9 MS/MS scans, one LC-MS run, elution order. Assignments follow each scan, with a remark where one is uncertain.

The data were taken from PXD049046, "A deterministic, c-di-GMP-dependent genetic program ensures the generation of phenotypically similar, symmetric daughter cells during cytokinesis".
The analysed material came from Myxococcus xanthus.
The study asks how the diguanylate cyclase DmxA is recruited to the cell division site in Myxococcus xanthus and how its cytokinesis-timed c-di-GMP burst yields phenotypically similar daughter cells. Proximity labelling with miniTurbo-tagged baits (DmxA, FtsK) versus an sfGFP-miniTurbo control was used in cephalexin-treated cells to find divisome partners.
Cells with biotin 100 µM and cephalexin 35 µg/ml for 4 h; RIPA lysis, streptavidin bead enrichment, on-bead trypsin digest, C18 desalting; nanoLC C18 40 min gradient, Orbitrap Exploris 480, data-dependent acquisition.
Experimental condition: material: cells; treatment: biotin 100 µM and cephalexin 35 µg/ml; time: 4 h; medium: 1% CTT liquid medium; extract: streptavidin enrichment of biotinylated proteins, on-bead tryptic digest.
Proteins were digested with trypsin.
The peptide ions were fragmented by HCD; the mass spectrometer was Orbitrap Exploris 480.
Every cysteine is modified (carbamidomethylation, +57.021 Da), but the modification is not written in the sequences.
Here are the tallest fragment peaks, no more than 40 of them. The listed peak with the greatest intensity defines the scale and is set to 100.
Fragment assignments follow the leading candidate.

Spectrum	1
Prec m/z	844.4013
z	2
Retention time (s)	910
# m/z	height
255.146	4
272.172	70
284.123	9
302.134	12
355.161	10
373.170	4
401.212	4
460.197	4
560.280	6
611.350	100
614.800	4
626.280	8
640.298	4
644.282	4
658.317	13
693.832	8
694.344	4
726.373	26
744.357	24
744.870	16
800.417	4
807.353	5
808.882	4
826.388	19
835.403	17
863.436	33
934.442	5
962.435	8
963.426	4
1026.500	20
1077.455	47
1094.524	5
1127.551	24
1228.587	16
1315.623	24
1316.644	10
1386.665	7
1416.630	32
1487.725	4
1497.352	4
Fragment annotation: y2+ (272.172) | y3+ (401.212) | y5+ (611.350) | y6+ (726.373) | y7+ (863.436) | y8+ (1026.500) | y9+ (1127.551) | y10+ (1228.587) | y10++ (614.800) | y11+ (1315.623) | y11++ (658.317) | y12+ (1386.665) | y12++ (693.832) | y13+ (1487.725) | y13++ (744.357) | y14++ (808.882) | b3+ (302.134) | b4+ (373.170) | b5+ (460.197) | b9+ (962.435) | b10+ (1077.455) | b13+ (1416.630) | y2-NH3+ (255.146) | b3-H2O+ (284.123) | b4-H2O+ (355.161) | b7-H2O+ (644.282) | b8-H2O+ (807.353) | p-H2O++ (835.403)
Call: AETASTTYHDPLEPR, probability 99%
From protein: Oxidoredutase membrane subunit, NrfD family (MXAN_6080, Q1CZF8) | Order not shown by the fragments: P11-L12, P14-R15

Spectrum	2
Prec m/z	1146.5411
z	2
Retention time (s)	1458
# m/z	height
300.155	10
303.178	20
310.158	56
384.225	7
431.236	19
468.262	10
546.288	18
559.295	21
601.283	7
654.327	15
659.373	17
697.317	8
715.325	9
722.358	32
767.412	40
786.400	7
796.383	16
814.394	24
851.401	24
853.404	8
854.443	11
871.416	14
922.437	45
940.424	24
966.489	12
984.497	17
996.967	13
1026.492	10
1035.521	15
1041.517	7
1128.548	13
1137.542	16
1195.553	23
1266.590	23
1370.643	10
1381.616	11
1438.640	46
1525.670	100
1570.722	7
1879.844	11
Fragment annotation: y3+ (303.178) | y4+ (431.236) | y5+ (559.295) | y6+ (722.358) | y7+ (851.401) | y8+ (922.437) | y9+ (1035.521) | y10+ (1195.553) | y11+ (1266.590) | y12+ (1381.616) | y13+ (1438.640) | y14+ (1525.670) | y15+ (1879.844) | y15++ (940.424) | y16++ (996.967) | b3+ (300.155) | b5+ (767.412) | b6+ (854.443) | b8+ (1026.492) | b11+ (1370.643) | b13+ (1570.722) | p-H2O++ (1137.542) | int. LK[Biotin] (468.262) | int. GELK[Biotin] (654.327)
Call: IGELK[Biotin]SGDACIAEYQQAGR, probability 90%
From protein: Bifunctional ligase/repressor BirA (birA, P06709) | Order not shown by the fragments: I1-E3, A17-R19

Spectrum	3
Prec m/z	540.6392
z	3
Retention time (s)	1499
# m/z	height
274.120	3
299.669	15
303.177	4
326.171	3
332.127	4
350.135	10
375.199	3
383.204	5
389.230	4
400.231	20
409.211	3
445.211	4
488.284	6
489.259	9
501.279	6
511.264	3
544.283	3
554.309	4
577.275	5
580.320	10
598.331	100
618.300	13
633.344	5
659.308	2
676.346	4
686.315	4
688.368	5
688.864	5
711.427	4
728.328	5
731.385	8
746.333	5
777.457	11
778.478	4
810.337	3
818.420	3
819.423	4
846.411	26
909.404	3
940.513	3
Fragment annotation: y6+ (777.457) | y6++ (389.230) | y10++ (633.344) | b8+ (940.513) | y11-H2O++ (688.368) | y11-NH3++ (688.864)
Call: ILQPDLYPELYKK, probability 40%; something else, probability 60%

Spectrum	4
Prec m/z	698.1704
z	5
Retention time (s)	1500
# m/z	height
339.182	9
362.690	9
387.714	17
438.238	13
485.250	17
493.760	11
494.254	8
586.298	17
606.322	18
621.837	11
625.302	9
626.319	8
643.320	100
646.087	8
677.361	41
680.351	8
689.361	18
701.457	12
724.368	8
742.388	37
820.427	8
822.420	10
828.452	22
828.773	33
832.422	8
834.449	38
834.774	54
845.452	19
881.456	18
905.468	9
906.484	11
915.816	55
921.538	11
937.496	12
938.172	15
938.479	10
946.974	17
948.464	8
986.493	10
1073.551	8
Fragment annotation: y3+ (485.250) | y4+ (586.298) | y5+ (643.320) | y6+ (742.388) | y8+ (986.493) | y8++ (493.760) | y9+ (1073.551) | y24+++ (881.456) | y26+++ (937.496) | b5+ (438.238) | b7+ (606.322) | b8+ (677.361) | b10+ (845.452) | b26+++ (834.449) | b28+++ (915.816) | y5-H2O+ (625.302) | y6-H2O+ (724.368) | y6-H2O++ (362.690)
Call: PPAATPAAPAPAAEKPVEKPGHQVTSPFVGTFYR, probability 90%
From protein: Biotin carboxyl carrier protein of acetyl-CoA carboxylase (accB, Q1D0B8) | Termini: one end was not made by the enzyme | Order not shown by the fragments: P1-T5, P6-A7, P9-A10, P11-T25, P27-F28, F32-R34

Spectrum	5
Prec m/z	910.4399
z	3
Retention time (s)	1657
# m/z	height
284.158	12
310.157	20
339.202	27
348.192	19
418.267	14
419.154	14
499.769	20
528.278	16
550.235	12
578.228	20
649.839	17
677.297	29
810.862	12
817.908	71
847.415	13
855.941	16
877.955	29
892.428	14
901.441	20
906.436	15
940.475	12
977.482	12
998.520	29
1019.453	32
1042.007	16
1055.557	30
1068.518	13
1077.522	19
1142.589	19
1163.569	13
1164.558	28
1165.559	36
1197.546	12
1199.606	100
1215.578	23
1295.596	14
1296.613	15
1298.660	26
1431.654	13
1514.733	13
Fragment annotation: y4+ (418.267) | y7+ (998.520) | y7++ (499.769) | y8+ (1055.557) | y8++ (528.278) | y9+ (1142.589) | y10+ (1199.606) | y11+ (1298.660) | y11++ (649.839) | y13+ (1514.733) | y15++ (855.941) | b5+ (578.228) | b6+ (677.297) | b10+ (1019.453) | b12+ (1215.578) | b14+ (1431.654) | y15-NH3++ (847.415) | b12-H2O+ (1197.546) | a5+ (550.235) | int. PVS (284.158)
Call: MEM[Oxidation]GLVSSPAPVSEVGSGPEK[Biotin]TIGK, probability 20%; M[Oxidation]EMGLVSSPAPVSEVGSGPEK[Biotin]TIGK, probability 20%; something else, probability 60%

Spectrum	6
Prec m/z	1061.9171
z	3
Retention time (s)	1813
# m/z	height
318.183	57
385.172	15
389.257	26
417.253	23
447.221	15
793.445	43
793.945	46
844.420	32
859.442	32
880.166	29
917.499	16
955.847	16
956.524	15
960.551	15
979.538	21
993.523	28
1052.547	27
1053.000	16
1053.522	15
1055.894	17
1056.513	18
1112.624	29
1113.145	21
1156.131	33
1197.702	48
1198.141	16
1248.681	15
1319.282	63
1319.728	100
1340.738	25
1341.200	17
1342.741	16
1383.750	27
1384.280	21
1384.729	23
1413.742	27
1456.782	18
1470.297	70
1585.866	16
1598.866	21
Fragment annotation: y12+ (1197.702) | y16+ (1585.866) | y16++ (793.445) | y23++ (1112.624) | y24++ (1156.131) | y28++ (1383.750) | y30+++ (979.538) | b3+ (318.183) | b4+ (417.253) | b20++ (993.523) | b29++ (1413.742) | b30++ (1470.297) | a4+ (389.257) | p-NH3+++ (1055.894) | int. FAVE (447.221) | y16++ isotope (793.945)
Call: VFAVEPTKSPVISGGQPGPHPIQGIGAGFIPK with an M+1 precursor, probability 90%
From protein: Cysteine synthase (BHS09_07775, A0AAE6FX75) | Order not shown by the fragments: V1-F2, E5-K8, P10-Q16, P17-H20, P21-F29, P31-K32

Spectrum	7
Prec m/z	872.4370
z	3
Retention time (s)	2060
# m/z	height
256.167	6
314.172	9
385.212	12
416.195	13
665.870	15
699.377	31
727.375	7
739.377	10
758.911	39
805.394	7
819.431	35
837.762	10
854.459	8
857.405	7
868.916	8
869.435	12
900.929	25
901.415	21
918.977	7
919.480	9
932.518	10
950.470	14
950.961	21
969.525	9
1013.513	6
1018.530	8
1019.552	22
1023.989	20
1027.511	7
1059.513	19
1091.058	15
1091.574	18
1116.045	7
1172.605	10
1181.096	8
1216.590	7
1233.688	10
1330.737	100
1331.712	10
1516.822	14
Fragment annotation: y6+ (699.377) | y15++ (857.405) | y16++ (900.929) | y17++ (950.470) | y18++ (1023.989) | y19++ (1059.513) | y20++ (1116.045) | b3+ (256.167) | b4+ (385.212) | y9-H2O+ (1018.530) | int. LAE (314.172)
Call: ALAELAFVSCVMADTSHLPAEQVR, probability 55%; ALAELAFVSCVM[Oxidation]ADTAHLPAEQVR, probability 35%

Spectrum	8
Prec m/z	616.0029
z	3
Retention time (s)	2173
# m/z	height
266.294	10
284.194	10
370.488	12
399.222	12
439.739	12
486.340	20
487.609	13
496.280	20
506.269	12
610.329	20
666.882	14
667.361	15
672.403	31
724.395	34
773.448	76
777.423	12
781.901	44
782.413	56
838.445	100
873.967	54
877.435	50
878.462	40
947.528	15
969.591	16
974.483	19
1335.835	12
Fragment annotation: y4+ (486.340) | y6+ (672.403) | y7+ (773.448) | y9+ (969.591) | y11++ (610.329) | y12++ (666.882) | y13++ (724.395) | y14++ (781.901) | y15++ (838.445) | y16++ (873.967) | b3+ (284.194) | b4+ (399.222) | b8+ (877.435) | b9+ (974.483)
Call: VALDDILDPVTGEVLVR with a sodium ion in place of a proton (+21.982 Da) (unlocalised), probability 90%
From protein: DNA-directed RNA polymerase subunit beta' (rpoC, Q1D7U2)

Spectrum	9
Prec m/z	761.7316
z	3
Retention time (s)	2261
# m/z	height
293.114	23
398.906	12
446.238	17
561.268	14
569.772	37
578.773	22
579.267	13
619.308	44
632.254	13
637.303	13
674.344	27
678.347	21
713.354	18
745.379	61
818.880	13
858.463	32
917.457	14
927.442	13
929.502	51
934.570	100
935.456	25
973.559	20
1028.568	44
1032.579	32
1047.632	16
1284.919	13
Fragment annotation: y4+ (446.238) | y6+ (674.344) | y7+ (745.379) | y8+ (858.463) | y9+ (929.502) | y10+ (1028.568)
Call: ATADAPADAATVTVVAIALDAEAR, probability 90%
From protein: PEGA domain-containing protein (BHS09_28740, A0AAE6G4U6) | Termini: one end was not made by the enzyme | Order not shown by the fragments: A1-V14, L19-D20, A21-R24